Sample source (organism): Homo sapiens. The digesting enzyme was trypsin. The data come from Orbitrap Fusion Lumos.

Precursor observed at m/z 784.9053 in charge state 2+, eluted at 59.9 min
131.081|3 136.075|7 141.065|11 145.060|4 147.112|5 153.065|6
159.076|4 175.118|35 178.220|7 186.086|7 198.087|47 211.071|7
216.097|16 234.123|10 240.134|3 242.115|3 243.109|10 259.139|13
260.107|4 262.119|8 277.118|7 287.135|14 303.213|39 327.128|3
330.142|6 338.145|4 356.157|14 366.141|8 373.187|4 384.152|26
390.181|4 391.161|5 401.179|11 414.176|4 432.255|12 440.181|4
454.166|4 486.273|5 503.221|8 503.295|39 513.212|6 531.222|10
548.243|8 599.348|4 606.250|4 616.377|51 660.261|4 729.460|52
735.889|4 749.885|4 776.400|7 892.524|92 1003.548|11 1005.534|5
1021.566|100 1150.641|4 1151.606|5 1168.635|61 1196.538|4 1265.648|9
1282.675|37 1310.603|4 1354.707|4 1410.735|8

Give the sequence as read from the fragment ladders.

A neutral mass of 1567.796 Da follows from the precursor at m/z 784.9053 with charge 2+.

y series from the C-terminal end, starting value H2O + H+ (19.018):
y1 175.118: +156.100 = R
y2 303.213: +128.095 = K
y3 432.255: +129.042 = E
y4 503.295: +71.040 = A
y5 616.377: +113.082 = L/I
y6 729.460: +113.083 = L/I
y7 892.524: +163.064 = Y
y8 1021.566: +129.042 = E
y9 1168.635: +147.069 = F
y10 1282.675: +114.040 = N
y(n) 1410.735: +128.060 = possibly Q, or A + G
Beyond the last y ion, up to the whole peptide (MH+): 158.07 = possibly A + S, or G + T

Starting from a proton (1.007), the b series reads from the N-terminus:
b2 159.076: +158.069 = possibly A + S, or G + T
b3 216.097: +57.021 = G
b4 287.135: +71.038 = A
b5 401.179: +114.044 = N
b6 548.243: +147.064 = F

Combined: {158.069}GANFEYLLAEKR. These steps give only the mass of each gap. L = Leu or Ile.

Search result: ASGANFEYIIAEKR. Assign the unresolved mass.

158.069 = AS (calculated 158.069)
Whole peptide: calculated 1567.799 Da, measured 1567.796.

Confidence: 0.99
Identified fragments: 1021.566 [y8] | 892.524 [y7] | 1168.635 [y9] | 729.460 [y6] | 616.377 [y5] | 198.087 [b3-H2O] | 303.213 [y2] | 503.295 [y4] | 1282.675 [y10] | 175.118 [y1] | 384.152 [b5-NH3] | 216.097 [b3] | 287.135 [b4] | 259.139 [a4] | 432.255 [y3] | 141.065 [b2-H2O] | 1003.548 [y8-H2O] | 401.179 [b5] | 234.123 [internal-NF-CO] | 243.109 [internal-GAN] | 531.222 [b6-NH3] | 1265.648 [y10-NH3] | 548.243 [b6] | 1410.735 [y12] | 262.119 [internal-NF] | 186.086 [internal-AN] | 136.075 [immonium Y] | 776.400 [precursor-NH3++] | 277.118 [internal-FE] | 330.142 [internal-SGAN] | 1151.606 [y9-NH3] | 391.161 [internal-NFE] | 660.261 [b7-NH3] | 440.181 [internal-FEY] | 159.076 [b2] | 599.348 [y5-NH3] | 145.060 [internal-SG] | 131.081 [a2]